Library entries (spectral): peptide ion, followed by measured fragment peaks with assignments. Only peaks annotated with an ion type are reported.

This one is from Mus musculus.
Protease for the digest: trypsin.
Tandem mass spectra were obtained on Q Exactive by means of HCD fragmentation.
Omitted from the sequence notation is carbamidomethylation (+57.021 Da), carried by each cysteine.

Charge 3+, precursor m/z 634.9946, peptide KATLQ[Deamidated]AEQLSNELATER
173.128	11% int LS-CO
175.118	72% y1
187.143	19% int TL-CO
197.128	19% int TL-H2O
200.139	21% b2
201.086	17% int Q[Deamidated]A
201.123	11% int LS
202.082	14% int SN
215.138	19% int TL
216.097	14% int NE-CO
243.133	12% int LQ[Deamidated]
244.092	13% int NE
304.161	12% y2
372.199	11% b7++
388.181	11% y3-NH3
405.207	28% y3
414.270	13% b4
476.245	98% y4
543.314	30% b5
589.329	87% y5
614.351	44% b6
700.356	10% y6-H2O
718.370	45% y6
743.393	44% b7
815.385	17% y7-NH3
832.414	75% y7
871.451	83% b8
902.418	36% y8-NH3
919.447	100% y8
984.533	20% b9
1032.533	26% y9
Confidence: 98%